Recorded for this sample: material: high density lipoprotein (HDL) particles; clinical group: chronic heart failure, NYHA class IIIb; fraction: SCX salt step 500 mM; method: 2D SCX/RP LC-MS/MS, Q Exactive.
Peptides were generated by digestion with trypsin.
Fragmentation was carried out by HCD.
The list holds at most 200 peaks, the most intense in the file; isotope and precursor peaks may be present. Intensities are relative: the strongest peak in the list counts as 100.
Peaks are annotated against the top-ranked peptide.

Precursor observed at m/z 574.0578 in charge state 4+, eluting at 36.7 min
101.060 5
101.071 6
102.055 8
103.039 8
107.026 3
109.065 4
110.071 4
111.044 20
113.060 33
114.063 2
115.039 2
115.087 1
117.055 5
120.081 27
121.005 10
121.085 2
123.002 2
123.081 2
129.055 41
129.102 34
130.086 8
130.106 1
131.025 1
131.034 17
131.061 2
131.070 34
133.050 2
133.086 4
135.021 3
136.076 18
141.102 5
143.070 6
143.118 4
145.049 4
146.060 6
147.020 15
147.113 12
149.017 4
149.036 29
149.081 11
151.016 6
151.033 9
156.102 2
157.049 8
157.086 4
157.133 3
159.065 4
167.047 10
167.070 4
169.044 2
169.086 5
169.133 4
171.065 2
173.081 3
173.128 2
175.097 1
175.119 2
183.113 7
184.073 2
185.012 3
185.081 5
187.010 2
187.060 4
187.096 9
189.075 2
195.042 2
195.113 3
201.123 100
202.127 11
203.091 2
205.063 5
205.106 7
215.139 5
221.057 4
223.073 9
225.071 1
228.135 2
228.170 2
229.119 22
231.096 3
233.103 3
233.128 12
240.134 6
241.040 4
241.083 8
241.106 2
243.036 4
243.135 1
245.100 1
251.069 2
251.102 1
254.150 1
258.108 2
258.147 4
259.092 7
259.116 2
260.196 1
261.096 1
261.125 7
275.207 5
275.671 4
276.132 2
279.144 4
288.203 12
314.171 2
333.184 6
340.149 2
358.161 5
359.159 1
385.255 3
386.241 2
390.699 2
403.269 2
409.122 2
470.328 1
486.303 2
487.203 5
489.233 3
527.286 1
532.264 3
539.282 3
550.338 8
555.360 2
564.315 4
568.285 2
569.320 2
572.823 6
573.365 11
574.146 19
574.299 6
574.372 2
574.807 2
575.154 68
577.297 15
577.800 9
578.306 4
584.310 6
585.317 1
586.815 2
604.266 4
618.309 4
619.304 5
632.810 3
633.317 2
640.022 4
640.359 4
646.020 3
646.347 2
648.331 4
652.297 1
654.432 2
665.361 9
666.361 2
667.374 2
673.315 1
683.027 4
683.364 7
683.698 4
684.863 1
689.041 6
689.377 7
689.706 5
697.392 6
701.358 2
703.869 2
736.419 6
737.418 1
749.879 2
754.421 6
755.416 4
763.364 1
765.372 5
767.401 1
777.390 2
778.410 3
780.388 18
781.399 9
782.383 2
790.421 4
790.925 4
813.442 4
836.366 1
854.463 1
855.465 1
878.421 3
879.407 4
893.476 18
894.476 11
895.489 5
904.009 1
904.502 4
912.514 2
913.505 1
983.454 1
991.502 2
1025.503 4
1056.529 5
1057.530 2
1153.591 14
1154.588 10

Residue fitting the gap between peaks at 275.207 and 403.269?
Gap 128.062: glutamine (Q), residue mass 128.059.

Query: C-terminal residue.
K, that is, lysine.

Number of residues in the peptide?
It has 19 residues.

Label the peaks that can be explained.
201.123 -> a2; 129.102 -> y1-H2O; 120.081 -> Imm-F; 229.119 -> b2; 780.388 -> y6; 136.076 -> Imm-Y; 893.476 -> y7; 577.297 -> y9++; 1153.591 -> y9; 147.113 -> y1; 202.127 -> a2 iso1; 894.476 -> y7 iso1; 1154.588 -> y9 iso1; 577.800 -> y9++ iso1; 781.399 -> y6 iso1; 665.361 -> y5; 102.055 -> Imm-E; 130.086 -> y1-NH3; 550.338 -> y4; 689.377 -> y17+++ iso1; 689.041 -> y17+++; 101.071 -> Imm-Q; 333.184 -> y5++; 358.161 -> b3; 275.207 -> y2; 1056.529 -> y8; 689.706 -> y17+++ iso2; 487.203 -> b4; 790.925 -> y13++ iso1; 648.331 -> y5-NH3; 790.421 -> y13++; 275.671 -> y4++; 578.306 -> y9++ iso2; 385.255 -> y3-H2O; 632.810 -> y10-NH3++; 646.020 -> y16+++; 489.233 -> internal PYLD; 340.149 -> b3-H2O; 403.269 -> y3; 121.085 -> Imm-F iso1; 666.361 -> y5 iso1; 390.699 -> y6++; 386.241 -> y3-NH3; 1057.530 -> y8 iso1; 633.317 -> y10-NH3++ iso1; 904.009 -> y15++; 130.106 -> y1-H2O iso1; 913.505 -> b8; 763.364 -> y6-NH3; 527.286 -> y13+++

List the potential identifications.
DLEEVKAKVQPYLDDFQKK
Confidence in the match: 0.99

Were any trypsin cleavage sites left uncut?
The enzyme failed to cut after K6, K8 and K18, giving a count of 3.